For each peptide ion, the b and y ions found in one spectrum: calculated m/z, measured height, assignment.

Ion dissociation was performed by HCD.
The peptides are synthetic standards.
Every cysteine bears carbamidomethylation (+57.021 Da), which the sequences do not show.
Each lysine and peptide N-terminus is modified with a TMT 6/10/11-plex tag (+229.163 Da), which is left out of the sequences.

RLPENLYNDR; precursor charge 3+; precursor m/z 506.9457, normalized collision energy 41
175.119 | 1.000 y1
193.639 | 0.340 b1^2+
250.181 | 0.010 b2^2+
290.146 | 0.080 y2
298.708 | 0.040 b3^2+
363.229 | 0.250 b4^2+
386.271 | 0.110 b1
404.189 | 0.320 y3
420.250 | 0.540 b5^2+
476.793 | 0.290 b6^2+
499.355 | 0.030 b2
510.741 | 0.010 y8^2+
558.324 | 0.120 b7^2+
567.252 | 0.520 y4
615.346 | 0.120 b8^2+
672.859 | 0.160 b9^2+
680.336 | 0.200 y5
725.451 | 0.060 b4
794.379 | 0.240 y6
839.494 | 0.140 b5
923.422 | 0.070 y7
952.578 | 0.050 b6
1020.474 | 0.150 y8
1133.559 | 0.030 y9

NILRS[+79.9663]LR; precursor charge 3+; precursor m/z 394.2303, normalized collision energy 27
175.119 | 0.500 y1
288.203 | 1.000 y2
306.155 | 0.040 y4^2+
344.213 | 0.470 b1
362.697 | 0.040 y5^2+
363.745 | 0.520 b4^2+
447.244 | 0.690 b5^2+
455.201 | 0.070 y3
457.297 | 0.830 b2
570.381 | 0.080 b3
611.302 | 0.040 y4

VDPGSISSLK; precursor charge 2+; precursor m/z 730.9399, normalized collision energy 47
329.239 | 0.360 b1
376.276 | 0.360 y1
444.266 | 1.000 b2
489.360 | 0.110 y2
541.318 | 0.020 b3
576.392 | 0.090 y3
598.340 | 0.040 b4
663.424 | 0.130 y4
685.372 | 0.080 b5
776.508 | 0.030 y5
798.456 | 0.020 b6
863.540 | 0.020 y6
885.488 | 0.020 b7
920.561 | 0.020 y7
1017.614 | 0.070 y8

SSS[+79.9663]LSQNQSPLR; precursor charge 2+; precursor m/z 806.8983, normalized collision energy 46
175.119 | 1.000 y1
288.203 | 0.060 y2
317.202 | 0.570 b1
385.256 | 0.320 y3
404.234 | 0.240 b2
472.288 | 0.150 y4
600.346 | 0.060 y5
714.389 | 0.060 y6
842.448 | 0.040 y7
929.480 | 0.050 y8
1042.564 | 0.020 y9

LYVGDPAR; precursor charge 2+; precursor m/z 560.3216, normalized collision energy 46
175.119 | 0.730 y1
246.156 | 0.040 y2
343.209 | 1.000 y3
343.254 | 0.320 b1
506.318 | 0.270 b2
605.386 | 0.070 b3
662.407 | 0.060 b4
777.434 | 0.210 b5

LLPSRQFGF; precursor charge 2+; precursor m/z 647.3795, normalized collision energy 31
166.086 | 0.080 y1
223.108 | 0.130 y2
343.254 | 0.650 b1
370.176 | 0.080 y3
398.766 | 0.290 b5^2+
419.714 | 0.020 y7^2+
456.338 | 0.880 b2
462.795 | 0.120 b6^2+
498.235 | 0.020 y4
536.329 | 0.110 b7^2+
553.391 | 0.020 b3
640.423 | 0.130 b4
654.336 | 0.040 y5
741.368 | 0.040 y6
796.524 | 0.060 b5
838.421 | 1.000 y7
924.583 | 0.020 b6
951.505 | 0.600 y8

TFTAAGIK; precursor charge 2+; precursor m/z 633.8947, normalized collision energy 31
331.218 | 0.860 b1
376.276 | 1.000 y1
478.286 | 0.490 b2
489.360 | 0.190 y2
546.381 | 0.700 y3
579.334 | 0.620 b3
617.418 | 0.740 y4
650.371 | 0.690 b4
688.456 | 0.680 y5
721.408 | 0.550 b5
778.430 | 0.430 b6
789.503 | 0.690 y6
891.514 | 0.460 b7
936.572 | 0.830 y7

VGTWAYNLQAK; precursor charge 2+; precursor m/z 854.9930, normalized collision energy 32
329.239 | 0.870 b1
376.276 | 1.000 y1
386.260 | 0.370 b2
447.313 | 0.950 y2
487.308 | 0.700 b3
575.371 | 0.670 y3
673.387 | 0.600 b4
688.456 | 0.420 y4
744.424 | 0.790 b5
802.498 | 0.610 y5
907.488 | 0.430 b6
965.562 | 0.590 y6
1021.530 | 0.570 b7
1036.599 | 0.540 y7
1134.615 | 0.400 b8
1222.678 | 0.330 y8
1262.673 | 0.350 b9
1323.726 | 0.110 y9
1333.710 | 0.210 b10
1380.747 | 0.550 y10

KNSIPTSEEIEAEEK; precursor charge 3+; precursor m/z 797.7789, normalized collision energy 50
294.218 | 0.150 b1^2+
351.239 | 0.420 b2^2+
376.276 | 0.450 y1
394.755 | 1.000 b3^2+
451.297 | 0.330 b4^2+
499.824 | 0.030 b5^2+
505.318 | 0.290 y2
550.347 | 0.080 b6^2+
587.428 | 0.300 b1
593.863 | 0.050 b7^2+
634.361 | 0.180 y3
658.385 | 0.040 b8^2+
701.471 | 0.440 b2
705.398 | 0.180 y4
722.906 | 0.020 b9^2+
788.503 | 0.420 b3
834.441 | 0.090 y5
901.587 | 0.160 b4
947.525 | 0.040 y6

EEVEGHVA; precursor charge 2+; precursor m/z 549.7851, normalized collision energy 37
189.123 | 0.050 y2
326.182 | 0.030 y3
359.213 | 0.030 b1
383.204 | 0.020 y4
455.727 | 0.480 b6^2+
488.255 | 0.120 b2
505.261 | 0.050 b7^2+
587.324 | 0.140 b3
716.366 | 0.230 b4
773.388 | 1.000 b5
910.447 | 0.060 b6

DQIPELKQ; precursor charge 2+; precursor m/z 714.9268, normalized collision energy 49
147.076 | 0.020 y1
345.197 | 1.000 b1
473.256 | 0.460 b2
504.334 | 0.050 y2
586.340 | 0.060 b3
617.418 | 0.020 y3
812.435 | 0.020 b5
843.514 | 0.030 y5